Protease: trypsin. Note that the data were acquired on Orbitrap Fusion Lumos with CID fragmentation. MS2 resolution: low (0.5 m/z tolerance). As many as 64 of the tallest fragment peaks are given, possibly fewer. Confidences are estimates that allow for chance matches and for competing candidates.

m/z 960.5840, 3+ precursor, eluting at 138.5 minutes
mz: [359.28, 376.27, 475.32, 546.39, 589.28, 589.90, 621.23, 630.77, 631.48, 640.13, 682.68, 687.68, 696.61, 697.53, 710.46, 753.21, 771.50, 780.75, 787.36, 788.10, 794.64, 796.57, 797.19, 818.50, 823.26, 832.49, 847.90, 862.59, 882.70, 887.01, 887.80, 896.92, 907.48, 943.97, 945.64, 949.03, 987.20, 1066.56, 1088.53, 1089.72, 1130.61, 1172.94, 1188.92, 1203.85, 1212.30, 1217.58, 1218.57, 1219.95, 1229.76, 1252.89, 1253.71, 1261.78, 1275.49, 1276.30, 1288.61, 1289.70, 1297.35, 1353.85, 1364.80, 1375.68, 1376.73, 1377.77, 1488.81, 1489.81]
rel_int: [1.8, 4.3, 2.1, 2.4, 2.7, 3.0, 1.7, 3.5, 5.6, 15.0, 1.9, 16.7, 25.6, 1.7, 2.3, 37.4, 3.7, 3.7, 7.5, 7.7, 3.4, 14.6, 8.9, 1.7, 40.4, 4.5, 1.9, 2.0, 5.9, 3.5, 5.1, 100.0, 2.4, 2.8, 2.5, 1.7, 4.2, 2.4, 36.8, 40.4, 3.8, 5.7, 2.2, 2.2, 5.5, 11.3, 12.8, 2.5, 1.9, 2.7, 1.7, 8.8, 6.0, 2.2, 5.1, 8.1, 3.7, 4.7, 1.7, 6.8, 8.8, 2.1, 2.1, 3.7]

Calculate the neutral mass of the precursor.
Taking the proton mass 1.00728 off the m/z and then multiplying by 3 gives 2878.730 Da.

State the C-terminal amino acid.
R, that is, arginine.

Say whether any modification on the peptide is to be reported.
Yes, the following: a TMT 6/10/11-plex tag on the N-terminus and a TMT 6/10/11-plex tag on K1.

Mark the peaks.
y9	1088.53
y10 +E	1217.58
y11 +A	1288.61
y12 +S	1375.68
y13 +L	1488.81
b3 +[TMT6plex]-K[TMT6plex]LA	771.50
b8++	640.13
b9++ +L	696.61
b10++ +L	753.21
b11++ +S	796.57
b13++ +AE	896.92
b12-H2O++	823.26

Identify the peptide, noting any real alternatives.
[TMT6plex]-K[TMT6plex]LAPPLVTLLSAEPELQYVALR
Reliability: secure

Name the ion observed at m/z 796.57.
m/z 796.57 represents b11++, namely the first 11 residues (KLAPPLVTLLS), charge 2+.